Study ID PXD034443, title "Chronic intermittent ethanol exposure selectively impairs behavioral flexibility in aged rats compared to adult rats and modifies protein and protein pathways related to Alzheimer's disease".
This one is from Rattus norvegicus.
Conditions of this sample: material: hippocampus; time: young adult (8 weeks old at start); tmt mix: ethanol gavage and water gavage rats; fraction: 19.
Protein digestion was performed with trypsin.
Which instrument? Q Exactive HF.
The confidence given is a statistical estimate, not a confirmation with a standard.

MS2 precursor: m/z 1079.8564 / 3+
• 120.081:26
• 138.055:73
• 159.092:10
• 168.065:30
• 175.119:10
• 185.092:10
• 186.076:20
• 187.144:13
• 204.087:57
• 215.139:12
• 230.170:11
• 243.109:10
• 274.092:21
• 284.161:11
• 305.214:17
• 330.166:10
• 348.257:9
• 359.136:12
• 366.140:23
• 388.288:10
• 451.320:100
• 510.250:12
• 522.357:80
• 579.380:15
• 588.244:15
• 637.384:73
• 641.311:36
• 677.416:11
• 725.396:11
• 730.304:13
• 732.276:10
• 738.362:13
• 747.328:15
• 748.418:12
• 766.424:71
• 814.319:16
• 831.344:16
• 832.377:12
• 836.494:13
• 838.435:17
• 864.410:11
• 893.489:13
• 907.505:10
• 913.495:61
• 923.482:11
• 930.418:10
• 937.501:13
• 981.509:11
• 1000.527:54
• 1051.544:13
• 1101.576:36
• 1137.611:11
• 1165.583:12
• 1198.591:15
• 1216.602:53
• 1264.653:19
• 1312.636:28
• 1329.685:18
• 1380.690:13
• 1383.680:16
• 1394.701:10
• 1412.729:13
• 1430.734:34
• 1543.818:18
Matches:
#1 TTVDNSFVGWDMQNVITLDTSFEDAK(+304.21) [probable]
Chemical formula: C136[13C]7H218N32[15N]2O49S; Calculated mass: 3236.5508 Da; Error: -1.1 ppm; Backbone bonds with an ion: 12 of 25; Protein match: Glutamate receptor ionotropic, NMDA 2A (Grin2a, Q00959); Position in protein: 189-214; Precursor neutral mass: 3236.547 Da; Residues whose order the peaks leave open: T1-V8, G9-V15
Peak annotations: 451.320 [y1], 522.357 [y2], 637.384 [y3], 766.424 [y4], 913.495 [y5], 1000.527 [y6], 1101.576 [y7], 1216.602 [y8], 1329.685 [y9], 1430.734 [y10], 1543.818 [y11], 864.410 [b8], 748.418 [y4-18], 1198.591 [y8-18], 1412.729 [y10-18], 185.092 [b2-18], 284.161 [b3-18], 747.328 [b7-18], 187.144 [int(IT-28)], 215.139 [int(IT)], 243.109 [int(QN)], 330.166 [int(TLD)], 359.136 [int(GWD)], 120.081 [imm(F)], 159.092 [imm(W)], 305.214 [whole tag]